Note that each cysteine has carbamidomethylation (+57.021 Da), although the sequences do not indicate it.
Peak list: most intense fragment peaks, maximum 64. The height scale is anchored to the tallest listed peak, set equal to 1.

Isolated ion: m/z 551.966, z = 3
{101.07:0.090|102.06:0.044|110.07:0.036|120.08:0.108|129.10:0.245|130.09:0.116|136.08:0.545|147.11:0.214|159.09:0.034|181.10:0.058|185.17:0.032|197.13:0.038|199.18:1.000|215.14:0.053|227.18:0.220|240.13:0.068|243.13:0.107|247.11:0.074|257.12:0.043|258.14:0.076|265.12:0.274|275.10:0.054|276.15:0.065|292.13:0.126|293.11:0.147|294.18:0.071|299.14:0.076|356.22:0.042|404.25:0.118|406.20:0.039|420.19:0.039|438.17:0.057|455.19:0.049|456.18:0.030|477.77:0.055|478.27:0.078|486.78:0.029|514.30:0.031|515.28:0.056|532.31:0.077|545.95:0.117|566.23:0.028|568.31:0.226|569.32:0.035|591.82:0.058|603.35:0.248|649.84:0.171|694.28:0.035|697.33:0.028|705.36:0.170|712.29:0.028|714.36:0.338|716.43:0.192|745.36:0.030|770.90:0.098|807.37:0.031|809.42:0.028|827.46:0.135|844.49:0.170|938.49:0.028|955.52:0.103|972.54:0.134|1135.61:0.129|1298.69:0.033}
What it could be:
1) LIEYYQQLAQKEK - very strong
Theoretical neutral mass: 1652.8774 Da; Matched intensity: 85%; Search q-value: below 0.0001; Precursor neutral mass: 1652.876 Da; Order not fixed by the main ion series: none
Peaks accounted for:
{101.07:0.090 <imm(Q)>|102.06:0.044 <imm(E)>|110.07:0.036 <unknown>|120.08:0.108 <unknown>|129.10:0.245 <y1-H2O>|130.09:0.116 <y1-NH3>|136.08:0.545 <imm(Y)>|147.11:0.214 <y1>|159.09:0.034 <unknown>|181.10:0.058 <unknown>|185.17:0.032 <unknown>|197.13:0.038 <unknown>|199.18:1.000 <a2>|215.14:0.053 <internal IE-CO>|227.18:0.220 <b2>|240.13:0.068 <unknown>|243.13:0.107 <internal IE>|247.11:0.074 <unknown>|257.12:0.043 <internal QQ>|258.14:0.076 <y2-H2O>|265.12:0.274 <internal EY-CO>|275.10:0.054 <internal EY-H2O>|276.15:0.065 <y2>|292.13:0.126 <internal YQ>|293.11:0.147 <internal EY>|294.18:0.071 <unknown>|299.14:0.076 <unknown>|356.22:0.042 <b3>|404.25:0.118 <y3>|406.20:0.039 <internal IEY>|420.19:0.039 <internal YQQ>|438.17:0.057 <internal EYY-H2O>|455.19:0.049 <internal YYQ>|456.18:0.030 <internal EYY>|477.77:0.055 <y8-H2O^2>|478.27:0.078 <y8-NH3^2>|486.78:0.029 <y8^2>|514.30:0.031 <y4-H2O>|515.28:0.056 <y4-NH3>|532.31:0.077 <y4>|545.95:0.117 <unknown>|566.23:0.028 <unknown>|568.31:0.226 <y9^2>|569.32:0.035 <unknown>|591.82:0.058 <unknown>|603.35:0.248 <y5>|649.84:0.171 <y10^2>|694.28:0.035 <unknown>|697.33:0.028 <unknown>|705.36:0.170 <y11-H2O^2>|712.29:0.028 <unknown>|714.36:0.338 <y11^2>|716.43:0.192 <y6>|745.36:0.030 <unknown>|770.90:0.098 <y12^2>|807.37:0.031 <unknown>|809.42:0.028 <unknown>|827.46:0.135 <y7-NH3>|844.49:0.170 <y7>|938.49:0.028 <unknown>|955.52:0.103 <y8-NH3>|972.54:0.134 <y8>|1135.61:0.129 <y9>|1298.69:0.033 <unknown>}

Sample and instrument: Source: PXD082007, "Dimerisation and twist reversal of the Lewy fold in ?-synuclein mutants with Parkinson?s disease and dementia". The sample was prepared from Homo sapiens. Recorded for this sample: material: brain; extract: sarkosyl-insoluble fraction; clinical group: Parkinson's disease; method: label-free LC-MS/MS, Q Exactive Plus. Proteins were digested with trypsin. These are HCD spectra.